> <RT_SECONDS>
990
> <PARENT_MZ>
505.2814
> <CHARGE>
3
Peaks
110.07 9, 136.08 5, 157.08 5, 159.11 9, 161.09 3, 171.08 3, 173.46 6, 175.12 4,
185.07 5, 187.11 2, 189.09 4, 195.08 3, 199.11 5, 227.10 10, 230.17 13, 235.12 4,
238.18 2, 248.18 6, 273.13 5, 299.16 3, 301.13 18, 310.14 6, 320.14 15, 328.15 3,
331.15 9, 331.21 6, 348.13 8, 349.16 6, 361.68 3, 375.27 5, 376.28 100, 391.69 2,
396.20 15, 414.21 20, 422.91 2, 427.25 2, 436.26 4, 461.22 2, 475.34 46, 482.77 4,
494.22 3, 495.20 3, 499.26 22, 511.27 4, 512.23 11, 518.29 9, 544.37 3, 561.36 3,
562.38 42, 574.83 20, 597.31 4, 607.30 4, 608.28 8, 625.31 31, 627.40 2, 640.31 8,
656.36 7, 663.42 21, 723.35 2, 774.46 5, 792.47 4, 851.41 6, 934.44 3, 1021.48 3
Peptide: NPHYLPETSVK[TMT6plex], probability 99%
Modified residues: a TMT 6/10/11-plex tag on K11 | Elemental formula: C66[13C]4H109N16[15N]O20 | Calculated monoisotopic mass: 1512.8139 Da | Explained intensity: 77% | Taxon: Homo sapiens | Observed mass: 1512.822 Da | Order not fixed by the main ion series: N1-H3
Interpreted peaks: 110.07 is H immonium | 136.08 is Y immonium | 159.11 is internal SV-CO | 161.09 is internal TS-CO | 171.08 is internal TS-H2O | 187.11 is internal SV | 189.09 is internal TS | 195.08 is b2-NH3 | 199.11 is internal PE-CO | 227.10 is internal PE | 230.17 is intact tag | 235.12 is internal PH | 238.18 is y2²⁺ | 273.13 is internal HY-CO | 301.13 is internal HY | 310.14 is internal PET-H2O | 328.15 is internal PET | 331.15 is b3-H2O | 349.16 is b3 | 361.68 is b6²⁺ | 376.28 is y1 | 414.21 is internal HYL | 436.26 is y6-H2O²⁺ | 475.34 is y2 | 494.22 is b4-H2O | 495.20 is b4-NH3 | 511.27 is internal PHYL | 512.23 is b4 | 544.37 is y3-H2O | 562.38 is y3 | 574.83 is y8-NH3²⁺ | 597.31 is a5 | 607.30 is b5-H2O | 608.28 is b5-NH3 | 625.31 is b5 | 663.42 is y4 | 774.46 is y5-H2O | 792.47 is y5 | 851.41 is b7 | 934.44 is b8-H2O | 1021.48 is b9-H2O

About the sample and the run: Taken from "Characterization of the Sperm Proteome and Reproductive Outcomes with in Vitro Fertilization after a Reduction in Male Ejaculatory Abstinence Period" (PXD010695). Species sampled: Homo sapiens. The sample: material: sperm from semen; clinical group: normal. The enzyme used for digestion was trypsin. Fragmentation by HCD; spectra measured on Orbitrap Fusion.